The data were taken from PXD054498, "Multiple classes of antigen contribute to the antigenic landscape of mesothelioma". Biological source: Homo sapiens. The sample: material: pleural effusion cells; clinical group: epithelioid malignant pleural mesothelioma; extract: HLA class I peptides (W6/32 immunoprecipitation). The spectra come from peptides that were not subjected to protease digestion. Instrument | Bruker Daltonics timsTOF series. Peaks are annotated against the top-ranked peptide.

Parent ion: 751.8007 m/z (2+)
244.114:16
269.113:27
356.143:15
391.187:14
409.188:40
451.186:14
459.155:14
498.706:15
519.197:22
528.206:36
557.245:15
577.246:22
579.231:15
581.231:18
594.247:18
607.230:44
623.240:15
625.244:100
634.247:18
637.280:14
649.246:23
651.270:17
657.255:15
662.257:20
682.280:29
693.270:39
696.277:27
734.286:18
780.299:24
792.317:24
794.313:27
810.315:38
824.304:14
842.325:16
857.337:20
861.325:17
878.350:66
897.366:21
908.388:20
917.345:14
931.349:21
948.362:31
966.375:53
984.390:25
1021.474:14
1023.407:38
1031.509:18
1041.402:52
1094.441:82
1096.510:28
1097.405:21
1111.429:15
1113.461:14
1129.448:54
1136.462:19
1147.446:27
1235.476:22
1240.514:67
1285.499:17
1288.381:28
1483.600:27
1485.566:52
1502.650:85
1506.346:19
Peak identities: 269.113 = y2 +SY; 356.143 = y3 +S; 519.197 = y4 +Y; 693.270 = y6 +SS; 878.350 = y8 +GQ; 1041.402 = y9 +Y; 625.244 = b6; 810.315 = b8 +GQ; 897.366 = b9 +S; 984.390 = b10 +S; 1147.446 = b11 +Y; 861.325 = y8-NH3; 1023.407 = y9-H2O; 607.230 = b6-H2O; 792.317 = b8-H2O; 966.375 = b10-H2O; 1129.448 = b11-H2O
Best hit: TDTSGYGQSSYSSY - very strong
PTMs: none; Bonds covered: 7 of 13; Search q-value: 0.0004; Neutral mass: 1501.587 Da